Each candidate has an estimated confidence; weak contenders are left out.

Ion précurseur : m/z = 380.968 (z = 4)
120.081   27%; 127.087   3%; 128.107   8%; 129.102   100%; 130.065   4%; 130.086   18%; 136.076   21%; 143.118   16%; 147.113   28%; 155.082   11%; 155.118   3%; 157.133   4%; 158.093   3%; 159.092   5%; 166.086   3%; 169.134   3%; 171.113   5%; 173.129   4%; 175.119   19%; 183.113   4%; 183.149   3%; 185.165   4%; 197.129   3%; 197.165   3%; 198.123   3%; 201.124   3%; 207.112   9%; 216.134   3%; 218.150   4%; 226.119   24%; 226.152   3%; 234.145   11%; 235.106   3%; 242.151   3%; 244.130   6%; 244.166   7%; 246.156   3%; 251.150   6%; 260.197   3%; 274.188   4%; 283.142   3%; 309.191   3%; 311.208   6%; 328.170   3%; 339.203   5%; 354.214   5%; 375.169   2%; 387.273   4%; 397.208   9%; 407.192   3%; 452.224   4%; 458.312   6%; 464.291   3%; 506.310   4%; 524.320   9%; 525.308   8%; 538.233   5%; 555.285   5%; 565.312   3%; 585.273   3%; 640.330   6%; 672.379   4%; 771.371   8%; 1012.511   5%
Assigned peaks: y_1 +K 147.113 | y_2 +S 234.145 | y_3 +Y 397.208 | y_4 +K 525.308 | y_5 +D 640.330 | y_6 +M 771.371 | y_9 +GAI 1012.511 | y_10^2 +P 555.285 | b_2 +IG 171.113 | y_1-H2O 129.102 | y_1-NH3 130.086 | y_2-H2O 216.134 | a_2 143.118 | PGA internal 226.119 | GAI internal 242.151 | PGAI internal 339.203 | KPGA internal 354.214 | MDK internal 375.169 | DKY internal 407.192 | MDKY internal 538.233 | PGAIMD internal 585.273 | immonium Y 136.076
Putative peptide: IGLKPGAIMDKYSK (confidence 99%)
PTMs: none | Chemical formula: C69H117N17O19S | Backbone bonds with an ion: 9 of 13 | Source protein: Pyruvate, phosphate dikinase (TDE_0844, Q73PF5) | Residues: 174-187 | Protein's organism: Treponema denticola | Observed mass: 1519.843 Da

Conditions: The biological source of the sample is Treponema denticola ATCC 35405. The sample: strain: ATCC 35405. Digest: trypsin. Spectra from Q Exactive.